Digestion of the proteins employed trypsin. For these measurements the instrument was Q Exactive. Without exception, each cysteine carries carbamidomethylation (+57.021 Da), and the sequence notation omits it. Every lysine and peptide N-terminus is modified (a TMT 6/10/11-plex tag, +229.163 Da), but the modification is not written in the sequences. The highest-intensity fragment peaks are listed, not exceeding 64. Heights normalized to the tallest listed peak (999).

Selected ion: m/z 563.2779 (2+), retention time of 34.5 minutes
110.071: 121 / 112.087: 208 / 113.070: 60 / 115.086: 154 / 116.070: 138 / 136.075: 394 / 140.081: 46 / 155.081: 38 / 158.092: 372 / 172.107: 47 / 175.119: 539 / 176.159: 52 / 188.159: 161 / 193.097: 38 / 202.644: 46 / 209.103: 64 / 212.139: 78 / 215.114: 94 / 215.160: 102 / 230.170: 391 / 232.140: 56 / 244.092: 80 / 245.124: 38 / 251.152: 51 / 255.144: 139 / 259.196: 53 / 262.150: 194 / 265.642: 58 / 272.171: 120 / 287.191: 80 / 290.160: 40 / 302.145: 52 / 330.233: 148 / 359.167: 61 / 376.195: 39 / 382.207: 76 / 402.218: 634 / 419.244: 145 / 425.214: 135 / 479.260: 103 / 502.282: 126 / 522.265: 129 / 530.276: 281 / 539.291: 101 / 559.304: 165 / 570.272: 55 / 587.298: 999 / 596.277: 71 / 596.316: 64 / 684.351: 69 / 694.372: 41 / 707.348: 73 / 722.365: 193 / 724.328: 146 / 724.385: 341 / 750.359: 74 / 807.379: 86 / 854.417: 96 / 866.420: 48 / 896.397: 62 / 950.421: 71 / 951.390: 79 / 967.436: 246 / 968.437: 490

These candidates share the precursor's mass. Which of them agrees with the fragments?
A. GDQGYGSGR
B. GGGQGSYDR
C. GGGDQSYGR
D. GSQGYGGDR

Pick A, GDQGYGSGR. Count of matched b and y ions: 11 for A, 2 for B, 3 for C and 5 for D.

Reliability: 0.99
Ions assigned: 112.087: immonium R-NH3, 136.075: immonium Y, 158.092: y1-NH3, 175.119: y1, 215.114: y2-NH3, 230.170: whole tag, 232.140: y2, 244.092: int. DQ, 259.196: a1, 287.191: b1, 302.145: y3-NH3, 359.167: y4-NH3, 376.195: y4, 402.218: b2, 502.282: a3, 530.276: b3, 559.304: a4, 570.272: b4-NH3, 587.298: b4, 596.277: y6, 722.365: a5, 724.328: y7, 750.359: b5, 807.379: b6